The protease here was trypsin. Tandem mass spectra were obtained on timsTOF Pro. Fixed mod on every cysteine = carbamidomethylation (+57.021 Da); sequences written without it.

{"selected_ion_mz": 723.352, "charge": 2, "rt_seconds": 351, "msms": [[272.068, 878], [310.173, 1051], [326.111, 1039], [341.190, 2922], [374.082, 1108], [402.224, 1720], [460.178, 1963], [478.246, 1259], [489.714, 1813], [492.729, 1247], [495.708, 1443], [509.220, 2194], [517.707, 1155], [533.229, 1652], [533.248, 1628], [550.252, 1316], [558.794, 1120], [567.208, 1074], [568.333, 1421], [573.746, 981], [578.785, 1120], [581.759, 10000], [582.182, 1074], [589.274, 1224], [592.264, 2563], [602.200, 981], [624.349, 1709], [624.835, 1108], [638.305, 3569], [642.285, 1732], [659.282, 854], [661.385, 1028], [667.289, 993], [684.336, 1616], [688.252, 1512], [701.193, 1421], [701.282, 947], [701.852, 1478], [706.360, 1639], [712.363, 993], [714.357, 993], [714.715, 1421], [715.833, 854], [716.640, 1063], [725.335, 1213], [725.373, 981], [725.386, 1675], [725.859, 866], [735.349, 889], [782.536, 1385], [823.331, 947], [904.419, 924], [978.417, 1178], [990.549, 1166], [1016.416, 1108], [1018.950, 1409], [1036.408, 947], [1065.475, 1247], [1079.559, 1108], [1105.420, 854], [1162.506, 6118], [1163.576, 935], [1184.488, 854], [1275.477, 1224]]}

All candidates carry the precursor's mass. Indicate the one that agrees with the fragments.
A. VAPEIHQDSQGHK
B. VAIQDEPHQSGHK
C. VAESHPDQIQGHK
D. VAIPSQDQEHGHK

The answer is D. b and y ions matched in the spectrum: 2 for A, 4 for B, 2 for C and 9 for D.

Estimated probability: 99%
Annotated peaks: y3 341.190, y4 478.246, y8²⁺ 489.714, y9²⁺ 533.248, y10²⁺ 581.759, y5-H2O 589.274, y11²⁺ 638.305, p-H2O²⁺ 714.357, y6 735.349, y8 978.417, y9 1065.475, y10 1162.506